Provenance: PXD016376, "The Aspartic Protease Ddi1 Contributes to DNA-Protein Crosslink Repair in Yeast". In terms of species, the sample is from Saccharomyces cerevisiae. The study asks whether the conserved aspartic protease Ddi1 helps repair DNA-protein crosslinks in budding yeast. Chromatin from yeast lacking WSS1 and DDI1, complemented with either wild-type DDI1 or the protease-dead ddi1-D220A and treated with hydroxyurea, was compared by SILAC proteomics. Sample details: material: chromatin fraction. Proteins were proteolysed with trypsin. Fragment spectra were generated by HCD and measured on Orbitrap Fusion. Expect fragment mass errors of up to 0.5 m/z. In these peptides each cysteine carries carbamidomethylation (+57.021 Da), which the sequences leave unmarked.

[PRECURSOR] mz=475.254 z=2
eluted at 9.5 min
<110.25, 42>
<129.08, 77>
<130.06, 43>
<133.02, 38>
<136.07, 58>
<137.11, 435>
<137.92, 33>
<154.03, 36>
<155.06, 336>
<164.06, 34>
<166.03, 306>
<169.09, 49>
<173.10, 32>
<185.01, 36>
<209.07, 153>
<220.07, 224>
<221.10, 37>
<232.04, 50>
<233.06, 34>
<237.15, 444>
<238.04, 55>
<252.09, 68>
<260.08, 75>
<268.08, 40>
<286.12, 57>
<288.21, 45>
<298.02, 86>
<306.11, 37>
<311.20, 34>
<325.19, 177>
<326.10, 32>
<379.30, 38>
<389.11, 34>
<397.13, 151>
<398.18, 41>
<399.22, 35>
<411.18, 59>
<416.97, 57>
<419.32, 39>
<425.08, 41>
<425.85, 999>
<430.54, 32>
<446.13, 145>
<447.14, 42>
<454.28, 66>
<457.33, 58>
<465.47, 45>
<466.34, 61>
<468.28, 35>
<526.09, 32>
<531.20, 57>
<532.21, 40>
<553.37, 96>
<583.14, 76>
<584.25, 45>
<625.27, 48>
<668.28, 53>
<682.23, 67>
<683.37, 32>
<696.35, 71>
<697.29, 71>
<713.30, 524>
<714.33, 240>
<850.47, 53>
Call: VHCVEGIK(+8.01), probability 99%
Chemical formula: C34[13C]6H68N10[15N]2O12S; Monoisotopic mass: 948.4942 Da; Explained intensity: 63%; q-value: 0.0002; Species: Saccharomyces cerevisiae; Stretches of unproven order: none
Marked peaks: y1-H2O 137.11, y1 155.06, a2 209.07, b2-NH3 220.07, b2 237.15, y2 268.08, y3 325.19, b3 397.13, b3 M+1 398.18, y7²⁺ 425.85, y4 454.28, y5 553.37, b5 625.27, b6 682.23, b6 M+1 683.37, y6-NH3 696.35, y6 713.30, y6 M+1 714.33, y7 850.47